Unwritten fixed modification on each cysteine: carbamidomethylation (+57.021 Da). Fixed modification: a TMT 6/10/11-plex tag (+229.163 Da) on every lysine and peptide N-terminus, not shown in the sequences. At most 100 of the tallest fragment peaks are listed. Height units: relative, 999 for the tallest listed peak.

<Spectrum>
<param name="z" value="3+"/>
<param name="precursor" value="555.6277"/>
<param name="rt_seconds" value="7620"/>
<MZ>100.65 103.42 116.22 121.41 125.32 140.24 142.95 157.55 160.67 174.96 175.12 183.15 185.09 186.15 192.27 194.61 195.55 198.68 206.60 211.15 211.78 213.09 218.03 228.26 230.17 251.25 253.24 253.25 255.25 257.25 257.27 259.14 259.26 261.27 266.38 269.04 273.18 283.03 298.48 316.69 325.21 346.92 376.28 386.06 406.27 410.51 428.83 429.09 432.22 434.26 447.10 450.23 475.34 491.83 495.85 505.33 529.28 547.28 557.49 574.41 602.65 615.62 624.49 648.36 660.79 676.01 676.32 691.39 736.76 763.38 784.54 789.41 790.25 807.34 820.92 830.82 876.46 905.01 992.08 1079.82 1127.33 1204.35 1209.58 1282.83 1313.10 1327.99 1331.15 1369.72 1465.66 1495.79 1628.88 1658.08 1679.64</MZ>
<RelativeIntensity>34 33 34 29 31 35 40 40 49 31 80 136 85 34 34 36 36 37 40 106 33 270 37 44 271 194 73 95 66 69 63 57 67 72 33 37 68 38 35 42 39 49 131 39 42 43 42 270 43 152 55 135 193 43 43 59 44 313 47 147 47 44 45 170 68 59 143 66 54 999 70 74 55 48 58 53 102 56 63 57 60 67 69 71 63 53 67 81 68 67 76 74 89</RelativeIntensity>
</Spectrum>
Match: GFVDDIIEPSSTR
Match probability: 0.99
Mods: only the fixed ones
Formula: C70[13C]4H118N17[15N]O25
Theoretical neutral mass: 1663.8620 Da
Precursor error: -0.4 ppm
Source protein: Propionyl-CoA carboxylase beta chain, mitochondrial (A0A3Q2DBE6)
Protein positions: 521-533
Residues the ladder does not order: G1-F2, V3-D4, S10-T12
What each peak is:
ion	m/z
b5	763.38
y5	547.28
intact tag	230.17
b4	648.36
b2	434.26
y6	676.32
y4	450.23
b6	876.46
y1	175.12
y7	789.41
a3	505.33
y2-17	259.14
y5-18	529.28
y4-18	432.22
a2	406.27

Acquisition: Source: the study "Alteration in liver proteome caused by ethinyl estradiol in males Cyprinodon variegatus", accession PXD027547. The sample under study is from Cyprinodon variegatus. Sample conditions: run type: fraction series; material: liver; sex: male; TMT mix: 5 ethinyl estradiol 100 ng/L pools and 5 solvent control (DMSO) pools; time: 7 days exposure. Digested with trypsin. Recorded on LTQ Orbitrap Elite.